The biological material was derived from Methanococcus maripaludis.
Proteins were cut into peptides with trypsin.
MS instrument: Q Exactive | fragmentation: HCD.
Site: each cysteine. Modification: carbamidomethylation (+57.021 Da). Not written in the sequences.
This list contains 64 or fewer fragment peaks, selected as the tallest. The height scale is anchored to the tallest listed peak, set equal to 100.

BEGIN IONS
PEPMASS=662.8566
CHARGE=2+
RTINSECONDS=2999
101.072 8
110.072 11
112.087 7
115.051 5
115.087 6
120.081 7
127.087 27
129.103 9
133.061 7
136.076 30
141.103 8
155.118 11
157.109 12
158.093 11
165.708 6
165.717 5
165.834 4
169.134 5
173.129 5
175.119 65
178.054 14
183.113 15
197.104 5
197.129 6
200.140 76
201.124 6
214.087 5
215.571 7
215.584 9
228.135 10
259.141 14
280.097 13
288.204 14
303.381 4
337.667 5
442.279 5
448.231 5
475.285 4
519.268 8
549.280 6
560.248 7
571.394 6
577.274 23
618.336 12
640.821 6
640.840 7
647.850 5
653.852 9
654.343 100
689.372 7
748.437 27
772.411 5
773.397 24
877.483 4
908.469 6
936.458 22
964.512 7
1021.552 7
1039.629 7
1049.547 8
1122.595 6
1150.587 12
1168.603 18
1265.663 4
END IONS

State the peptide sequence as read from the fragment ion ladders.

A neutral mass of 1323.699 Da follows from the precursor at m/z 662.8566 with charge 2+.

y-ion ladder, read starting at the C-terminus, from H2O plus a proton (19.018):
y1 175.119: +156.101 = R
y ion 748.437: +573.318 = residues left unassigned
y ion 877.483: +129.046 = E
y ion 964.512: +87.029 = S
y ion 1168.603: +204.091 = tentatively F + G, order unknown
Delta (MH+ - last y): 156.10 = R

b series read N-terminus first; origin at a proton (1.007):
b ion 448.231: +447.224 = residues left unassigned
b ion 577.274: +129.043 = E
b ion 773.397: +196.123 = tentatively P + V, order unknown
b ion 936.458: +163.061 = Y
b ion 1049.547: +113.089 = L/I
b ion 1150.587: +101.040 = T
The last b ion falls 156.11 short of MH+ minus water, which corresponds to R

Putting the steps together: R{204.091}SE{196.123}YLTR. This is not a full sequence. Mass does not tell L from I, so L stands for either.

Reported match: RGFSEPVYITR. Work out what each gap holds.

204.091: GF, 204.090 by calculation
196.123: PV, 196.121 by calculation
Total: 1323.694 Da calculated, 1323.699 Da from the precursor.

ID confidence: high, 99%
Fragment assignments: 112.087 -> imm(R-NH3), 120.081 -> imm(F), 136.076 -> imm(Y), 157.109 -> y(1)-H2O, 158.093 -> y(1)-NH3, 169.134 -> PV-CO internal, 175.119 -> y(1), 197.104 -> b(2)-NH3, 197.129 -> PV internal, 259.141 -> y(2)-NH3, 337.667 -> b(6)²⁺, 448.231 -> b(4), 549.280 -> a(5), 560.248 -> b(5)-NH3, 577.274 -> b(5), 653.852 -> parent-H2O²⁺, 654.343 -> parent-NH3²⁺, 748.437 -> y(6), 773.397 -> b(7), 877.483 -> y(7), 908.469 -> a(8), 936.458 -> b(8), 964.512 -> y(8), 1021.552 -> a(9), 1049.547 -> b(9), 1122.595 -> a(10), 1150.587 -> b(10), 1168.603 -> y(10)